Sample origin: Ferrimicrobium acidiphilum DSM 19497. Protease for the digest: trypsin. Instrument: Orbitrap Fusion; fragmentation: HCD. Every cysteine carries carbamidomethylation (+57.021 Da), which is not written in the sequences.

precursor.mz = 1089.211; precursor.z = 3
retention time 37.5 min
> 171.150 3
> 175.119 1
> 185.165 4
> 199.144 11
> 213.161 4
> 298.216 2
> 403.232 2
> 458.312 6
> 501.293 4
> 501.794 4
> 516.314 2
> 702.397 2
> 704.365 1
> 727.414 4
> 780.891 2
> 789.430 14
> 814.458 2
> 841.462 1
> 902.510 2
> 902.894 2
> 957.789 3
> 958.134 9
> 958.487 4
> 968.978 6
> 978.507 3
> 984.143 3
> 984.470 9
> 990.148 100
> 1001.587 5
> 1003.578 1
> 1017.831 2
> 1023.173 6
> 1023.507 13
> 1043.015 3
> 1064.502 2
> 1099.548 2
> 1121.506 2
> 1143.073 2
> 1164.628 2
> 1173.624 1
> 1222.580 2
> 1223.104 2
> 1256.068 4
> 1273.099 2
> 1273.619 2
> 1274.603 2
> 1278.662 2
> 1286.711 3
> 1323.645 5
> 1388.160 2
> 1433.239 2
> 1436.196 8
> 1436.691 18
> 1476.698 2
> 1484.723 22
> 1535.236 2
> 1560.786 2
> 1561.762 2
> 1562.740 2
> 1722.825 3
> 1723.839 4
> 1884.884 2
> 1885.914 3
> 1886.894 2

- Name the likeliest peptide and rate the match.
  #1 VVVPPQTTCSLFPNYFHNSVHNPGDIGIR	confident

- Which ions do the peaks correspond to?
  990.148 y26^3, 1484.723 y26^2, 1436.691 y25^2 M+1, 1023.507 y27^3 M+1, 199.144 b2, 1436.196 y25^2, 458.312 y4, 1023.173 y27^3, 968.978 y17^2, 1323.645 y23^2, 727.414 y7, 978.507 y9, 171.150 a2, 1043.015 b18-NH3^2, 298.216 b3, 1278.662 y12, 1164.628 y11, 1273.099 y22^2, 1222.580 y21^2, 841.462 y8, 175.119 y1